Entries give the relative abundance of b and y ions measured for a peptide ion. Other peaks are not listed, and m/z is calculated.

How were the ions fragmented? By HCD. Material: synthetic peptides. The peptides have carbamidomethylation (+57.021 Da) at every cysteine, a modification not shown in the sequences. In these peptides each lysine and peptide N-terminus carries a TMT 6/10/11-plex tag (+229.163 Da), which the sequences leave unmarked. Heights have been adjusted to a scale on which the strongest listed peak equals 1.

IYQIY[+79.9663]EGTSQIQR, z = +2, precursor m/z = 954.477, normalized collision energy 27
175.12(0.41) = y1
303.18(0.22) = y2
343.25(1.00) = b1
416.26(0.17) = y3
506.32(0.52) = b2
544.32(0.12) = y4
631.35(0.13) = y5
634.38(0.43) = b3
732.40(0.07) = y6
747.46(0.31) = b4
783.35(0.03) = y12++
789.42(0.36) = y7
918.46(0.14) = y8
990.49(0.11) = b5
1119.53(0.20) = b6
1161.49(0.20) = y9
1176.55(0.05) = b7
1274.58(0.15) = y10
1492.69(0.05) = b10
1565.70(0.35) = y12
1733.83(0.09) = b12

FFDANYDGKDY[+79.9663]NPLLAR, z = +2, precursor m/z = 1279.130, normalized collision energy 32
175.12(0.27) = y1
246.16(0.16) = y2
359.24(0.13) = y3
377.24(0.23) = b1
524.31(0.15) = b2
569.38(0.17) = y5
639.33(0.82) = b3
710.37(0.10) = b4
728.38(0.30) = y10++
824.41(0.16) = b5
926.45(0.37) = y7
959.97(0.45) = y14++
987.48(0.10) = b6
994.95(0.06) = b12++
1017.48(0.05) = y15++
1041.48(0.07) = y8
1043.47(0.08) = b13++
1091.01(0.07) = y16++
1102.50(1.00) = b7
1156.56(0.07) = b15++
1192.07(0.07) = b16++
1455.76(0.61) = y10
1516.78(0.06) = b9
1631.81(0.19) = b10
1918.93(0.12) = y14

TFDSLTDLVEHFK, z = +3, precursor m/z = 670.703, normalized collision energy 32
330.71(0.77) = y3++
376.28(0.55) = y1
395.23(0.27) = y4++
444.76(0.14) = y5++
501.30(0.27) = y6++
523.34(1.00) = y2
593.31(0.18) = b3
609.34(0.05) = y8++
660.40(0.68) = y3
680.35(0.23) = b4
709.40(0.09) = y10++
744.38(0.18) = b11++
789.45(0.55) = y4
793.43(0.14) = b5
817.92(0.05) = b12++
888.51(0.18) = y5
894.48(0.05) = b6
1009.50(0.64) = b7
1122.59(0.23) = b8
1221.66(0.09) = b9
1350.70(0.14) = b10

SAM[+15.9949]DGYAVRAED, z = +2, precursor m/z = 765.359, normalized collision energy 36
263.09(0.01) = y2
317.20(0.19) = b1
334.12(0.02) = y3
388.24(0.14) = b2
490.23(0.05) = y4
535.27(0.02) = b3
589.29(0.04) = y5
598.80(0.07) = b9++
634.32(0.01) = b10++
650.30(0.16) = b4
660.33(0.05) = y6
698.84(0.14) = b11++
707.32(0.07) = b5
823.39(0.03) = y7
870.39(0.09) = b6
880.42(1.00) = y8
941.42(0.10) = b7
995.44(0.11) = y9
1040.49(0.03) = b8
1142.48(0.01) = y10
1213.52(0.02) = y11

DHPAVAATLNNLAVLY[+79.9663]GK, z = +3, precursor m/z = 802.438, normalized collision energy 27
375.21(0.08) = b5++
376.28(0.20) = y1
395.21(0.17) = y4++
433.30(0.37) = y2
444.74(0.19) = y5++
446.25(0.10) = b7++
480.26(0.03) = y6++
482.26(0.07) = b2
496.77(0.17) = b8++
553.31(0.06) = b9++
610.34(0.22) = b10++
667.36(0.67) = b11++
676.33(0.53) = y3
723.90(1.00) = b12++
749.41(0.09) = b5
759.42(1.00) = b13++
789.41(0.85) = y4
808.95(0.46) = b14++
820.45(0.07) = b6
865.49(0.12) = b15++
888.48(0.55) = y5
891.49(0.07) = b7
959.52(0.48) = y6
987.01(0.08) = b16++
1072.60(0.05) = y7
1105.62(0.06) = b9
1300.69(0.05) = y9
1517.83(0.04) = b13